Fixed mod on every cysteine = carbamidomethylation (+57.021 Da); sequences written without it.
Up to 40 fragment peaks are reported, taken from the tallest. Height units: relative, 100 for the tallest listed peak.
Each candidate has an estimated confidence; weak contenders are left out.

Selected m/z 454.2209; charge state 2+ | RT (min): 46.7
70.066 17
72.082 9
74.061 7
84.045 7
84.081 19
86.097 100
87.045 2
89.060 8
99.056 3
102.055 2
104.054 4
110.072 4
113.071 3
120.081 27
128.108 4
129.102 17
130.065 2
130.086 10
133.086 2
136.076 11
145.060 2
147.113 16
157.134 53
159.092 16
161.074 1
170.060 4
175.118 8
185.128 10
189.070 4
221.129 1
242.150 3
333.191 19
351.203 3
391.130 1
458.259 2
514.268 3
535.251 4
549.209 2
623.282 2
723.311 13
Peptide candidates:
1) ALGMSDWK [very strong]
Mods: none
Elemental formula: C40H62N10O12S
Calculated mass: 906.4269 Da
Precursor mass error: +0.3 ppm
Intensity explained: 68%
Bond coverage: 5 of 7
Order taken from the database: A1-L2, S5-D6
Interpreted peaks: y(1) at 147.113 | y(2) at 333.191 | y(4) at 535.251 | y(6) at 723.311 | b(2) at 185.128 | b(3) at 242.150 | y(1)-H2O at 129.102 | y(1)-NH3 at 130.086 | a(2) at 157.134 | GM-CO internal at 161.074 | GM internal at 189.070 | GMSD internal at 391.130 | imm(K-NH3) at 84.081 | imm(L/I) at 86.097 | imm(M) at 104.054 | imm(W) at 159.092

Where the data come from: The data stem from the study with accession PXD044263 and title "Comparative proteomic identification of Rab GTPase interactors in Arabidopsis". The origin of the sample is Arabidopsis thaliana. Conditions of this sample: strain: Col-0; material: roots; treatment: naphthyl acetic acid; dose: 5 µM; time: 3 days after treatment (17 days growth); medium: 0.3x Murashige and Skoog, 1% sucrose, liquid; extract: anti-GFP co-immunoprecipitation of crosslinked microsomes. Enzyme used for proteolysis: trypsin. Acquisition was done on Q Exactive.